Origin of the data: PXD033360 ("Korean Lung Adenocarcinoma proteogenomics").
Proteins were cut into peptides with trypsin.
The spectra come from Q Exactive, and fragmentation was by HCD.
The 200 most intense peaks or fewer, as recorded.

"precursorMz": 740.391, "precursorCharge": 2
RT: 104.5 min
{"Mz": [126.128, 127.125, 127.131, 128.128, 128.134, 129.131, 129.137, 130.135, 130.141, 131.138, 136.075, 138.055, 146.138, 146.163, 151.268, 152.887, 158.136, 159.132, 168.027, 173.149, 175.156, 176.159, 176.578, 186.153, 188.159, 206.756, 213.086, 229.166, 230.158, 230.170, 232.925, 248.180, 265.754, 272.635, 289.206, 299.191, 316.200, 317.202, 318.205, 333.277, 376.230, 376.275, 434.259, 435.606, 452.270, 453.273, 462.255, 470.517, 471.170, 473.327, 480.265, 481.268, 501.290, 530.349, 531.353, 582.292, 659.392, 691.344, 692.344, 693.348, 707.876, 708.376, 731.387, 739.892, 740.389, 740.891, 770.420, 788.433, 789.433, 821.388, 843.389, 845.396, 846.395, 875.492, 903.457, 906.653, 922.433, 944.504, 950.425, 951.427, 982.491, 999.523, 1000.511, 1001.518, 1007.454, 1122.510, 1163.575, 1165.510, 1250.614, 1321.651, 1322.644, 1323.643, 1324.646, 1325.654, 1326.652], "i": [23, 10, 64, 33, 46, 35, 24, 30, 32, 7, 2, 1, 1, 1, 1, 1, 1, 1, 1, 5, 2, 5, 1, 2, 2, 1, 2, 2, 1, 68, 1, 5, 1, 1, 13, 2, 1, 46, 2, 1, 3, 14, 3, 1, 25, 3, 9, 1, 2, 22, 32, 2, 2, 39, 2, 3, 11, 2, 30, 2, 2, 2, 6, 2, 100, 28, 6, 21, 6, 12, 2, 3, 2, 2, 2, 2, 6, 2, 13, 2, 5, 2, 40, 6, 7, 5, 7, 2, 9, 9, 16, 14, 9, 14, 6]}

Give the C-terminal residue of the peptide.
Lysine [K].

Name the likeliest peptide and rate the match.
  (tmt)-SYPDEEGPK(tmt) | 0.99

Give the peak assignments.
126.128 = reporter ion, 127.125 = reporter ion, 127.131 = reporter ion, 128.128 = reporter ion, 128.134 = reporter ion, 129.131 = reporter ion, 129.137 = reporter ion, 130.135 = reporter ion, 130.141 = reporter ion, 131.138 = reporter ion, 136.075 = imm(Y), 213.086 = int PD, 230.170 = cleaved tag, 289.206 = a1, 317.202 = b1, 318.205 = b1 isotope, 376.275 = y1, 452.270 = a2, 453.273 = a2 isotope, 462.255 = b2-H2O, 471.170 = int PDEE, 473.327 = y2, 480.265 = b2, 481.268 = b2 isotope, 530.349 = y3, 531.353 = y3 isotope, 582.292 = y8++, 659.392 = y4, 692.344 = b4, 693.348 = b4 isotope, 731.387 = p-H2O++, 740.389 = p++, 740.891 = p++ isotope, 770.420 = y5-H2O, 788.433 = y5, 789.433 = y5 isotope, 821.388 = b5, 903.457 = y6, 922.433 = a6, 950.425 = b6, 951.427 = b6 isotope, 1000.511 = y7, 1001.518 = y7 isotope, 1007.454 = b7, 1163.575 = y8